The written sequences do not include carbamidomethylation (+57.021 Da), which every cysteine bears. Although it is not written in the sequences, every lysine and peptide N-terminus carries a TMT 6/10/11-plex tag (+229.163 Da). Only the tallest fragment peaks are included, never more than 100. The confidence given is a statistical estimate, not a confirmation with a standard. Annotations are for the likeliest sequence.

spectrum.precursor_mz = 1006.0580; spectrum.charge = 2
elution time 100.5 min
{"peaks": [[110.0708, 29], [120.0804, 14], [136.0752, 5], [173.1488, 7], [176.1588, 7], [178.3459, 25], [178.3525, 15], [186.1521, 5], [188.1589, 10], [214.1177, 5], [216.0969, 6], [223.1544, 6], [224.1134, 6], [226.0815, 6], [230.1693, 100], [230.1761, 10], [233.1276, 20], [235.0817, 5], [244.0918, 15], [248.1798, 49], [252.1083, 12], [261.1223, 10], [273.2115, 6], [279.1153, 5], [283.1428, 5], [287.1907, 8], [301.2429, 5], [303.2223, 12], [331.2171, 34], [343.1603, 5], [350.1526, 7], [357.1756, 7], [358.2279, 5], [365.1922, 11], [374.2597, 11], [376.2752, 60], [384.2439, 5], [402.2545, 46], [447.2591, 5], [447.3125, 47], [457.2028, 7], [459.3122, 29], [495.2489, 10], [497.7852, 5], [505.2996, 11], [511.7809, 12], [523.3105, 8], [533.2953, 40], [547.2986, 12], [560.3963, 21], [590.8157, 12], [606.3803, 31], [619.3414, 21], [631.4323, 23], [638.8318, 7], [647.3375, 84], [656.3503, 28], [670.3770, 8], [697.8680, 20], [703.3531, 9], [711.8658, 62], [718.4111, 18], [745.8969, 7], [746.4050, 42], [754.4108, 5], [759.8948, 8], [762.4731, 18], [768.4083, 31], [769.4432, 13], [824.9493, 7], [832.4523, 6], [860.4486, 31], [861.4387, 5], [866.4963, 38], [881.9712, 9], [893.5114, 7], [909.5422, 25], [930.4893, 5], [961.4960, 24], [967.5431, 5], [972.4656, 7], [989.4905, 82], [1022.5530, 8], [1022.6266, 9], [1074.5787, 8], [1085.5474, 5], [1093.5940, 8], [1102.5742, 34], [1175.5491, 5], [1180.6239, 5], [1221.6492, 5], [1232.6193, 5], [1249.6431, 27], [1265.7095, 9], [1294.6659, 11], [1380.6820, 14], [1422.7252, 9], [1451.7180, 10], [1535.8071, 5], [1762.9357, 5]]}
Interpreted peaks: 376.2752 y1 | 447.3125 y2 | 560.3963 y3 | 631.4323 y4 | 762.4731 y5 | 909.5422 y6 | 1022.6266 y7 | 1265.7095 y9 | 331.2171 b1 | 402.2545 b2 | 533.2953 b3 | 647.3375 b4 | 746.4050 b5 | 860.4486 b6 | 989.4905 b7 | 1102.5742 b8 | 1249.6431 b9 | 1380.6820 b10 | 1451.7180 b11 | 384.2439 b2-H2O | 972.4656 b7-NH3 | 1085.5474 b8-NH3 | 1232.6193 b9-NH3 | 303.2223 a1 | 374.2597 a2 | 505.2996 a3 | 619.3414 a4 | 718.4111 a5 | 832.4523 a6 | 961.4960 a7 | 1074.5787 a8 | 1221.6492 a9 | 214.1177 int. NV | 216.0969 int. NE-CO | 226.0815 int. NE-H2O | 244.0918 int. NE | 279.1153 int. FM | 343.1603 int. VNE | 350.1526 int. FMA | 357.1756 int. NEI | 457.2028 int. NVNE | 120.0804 immonium F | 230.1693 tag ion
Ranked matches:
#1 TAMNVNEIFMAIAK | secure
PTMs: only the fixed ones
Monoisotopic mass: 2010.1048 Da
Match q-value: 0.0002

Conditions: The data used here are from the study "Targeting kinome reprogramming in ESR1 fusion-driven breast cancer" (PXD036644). The study's record names Homo sapiens and Mus musculus. Experimental condition: material: patient-derived xenograft tumor; clinical group: ER-positive breast cancer; fraction: 04. Digestion: trypsin. Recorded with HCD fragmentation (instrument: LTQ Orbitrap).